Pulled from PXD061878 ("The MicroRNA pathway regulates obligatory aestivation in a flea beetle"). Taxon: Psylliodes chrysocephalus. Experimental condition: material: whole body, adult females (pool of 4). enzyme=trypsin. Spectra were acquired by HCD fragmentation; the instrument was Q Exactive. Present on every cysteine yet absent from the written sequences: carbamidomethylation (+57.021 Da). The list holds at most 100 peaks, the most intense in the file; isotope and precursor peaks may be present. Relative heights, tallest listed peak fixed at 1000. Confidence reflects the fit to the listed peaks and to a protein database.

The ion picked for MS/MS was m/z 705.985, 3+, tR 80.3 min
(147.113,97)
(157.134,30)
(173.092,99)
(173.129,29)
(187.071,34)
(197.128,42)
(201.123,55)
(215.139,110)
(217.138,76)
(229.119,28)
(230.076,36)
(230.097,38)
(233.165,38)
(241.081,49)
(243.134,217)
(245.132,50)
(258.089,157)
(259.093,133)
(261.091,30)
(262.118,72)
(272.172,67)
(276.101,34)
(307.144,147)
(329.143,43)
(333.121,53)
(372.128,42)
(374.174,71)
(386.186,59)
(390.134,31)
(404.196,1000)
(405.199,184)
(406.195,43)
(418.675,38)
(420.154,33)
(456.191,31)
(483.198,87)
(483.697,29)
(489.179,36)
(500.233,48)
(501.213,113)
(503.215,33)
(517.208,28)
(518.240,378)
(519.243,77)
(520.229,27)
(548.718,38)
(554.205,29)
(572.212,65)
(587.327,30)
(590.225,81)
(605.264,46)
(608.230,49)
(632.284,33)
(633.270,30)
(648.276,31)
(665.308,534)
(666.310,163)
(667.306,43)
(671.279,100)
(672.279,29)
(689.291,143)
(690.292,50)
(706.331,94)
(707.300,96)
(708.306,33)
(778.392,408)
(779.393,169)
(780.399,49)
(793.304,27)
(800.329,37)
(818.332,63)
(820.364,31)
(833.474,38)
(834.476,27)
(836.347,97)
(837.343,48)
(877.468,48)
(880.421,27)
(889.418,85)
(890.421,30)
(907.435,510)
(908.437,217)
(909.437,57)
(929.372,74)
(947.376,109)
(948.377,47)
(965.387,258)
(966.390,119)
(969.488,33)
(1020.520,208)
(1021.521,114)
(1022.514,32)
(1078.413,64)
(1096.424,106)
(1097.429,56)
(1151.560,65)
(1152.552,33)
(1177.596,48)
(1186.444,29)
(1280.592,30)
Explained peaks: y1 = 147.113, y2 = 307.144, y3 = 404.196, y4 = 518.240, y5 = 665.308, y6 = 778.392, y7 = 907.435, y8 = 1020.520, y9 = 1151.560, y10 = 1280.592, b2 = 173.092, b3 = 333.121, b4 = 420.154, b6 = 608.230, b8 = 836.347, b9 = 965.387, b10 = 1096.424, y3-H2O = 386.186, y4-H2O = 500.233, y4-NH3 = 501.213, y5-NH3 = 648.276, y7-H2O = 889.418, y10-NH3++ = 632.284, b5-H2O = 489.179, b6-H2O = 590.225, b7-H2O = 689.291, b8-H2O = 818.332, b9-H2O = 947.376, b10-H2O = 1078.413, internal TV-CO = 173.129, internal TV = 201.123, internal LE-CO = 215.139, internal ML-CO = 217.138, internal VE = 229.119, internal PC-CO = 230.097, internal EE-H2O = 241.081, internal LE = 243.134, internal ML = 245.132, internal PC = 258.089, internal EE = 259.093, internal EM = 261.091, internal FN = 262.118, internal EML = 374.174, internal EEM = 390.134, internal EEML = 503.215, y3 isotope = 405.199, y4 isotope = 519.243, y5 isotope = 666.310, b7-H2O isotope = 690.292, y6 isotope = 779.393, y6 2nd isotope = 780.399, b8 isotope = 837.343, y7-H2O isotope = 890.421, y7 isotope = 908.437, y7 2nd isotope = 909.437, b9-H2O isotope = 948.377, b9 isotope = 966.390, y8 isotope = 1021.521, b10 isotope = 1097.429
Proposed peptide: TACSSTVEEMLEIFNPCK (confident)
Chemical formula: C88H142N22O32S3 | Theoretical neutral mass: 2114.9323 Da | Explained intensity: 81% | Species: Psylliodes chrysocephalus | Precursor neutral mass: 2114.933 Da | Cleavage: one end was not made by the enzyme | Order not fixed by the main ion series: T1-A2, S5-T6, V7-E8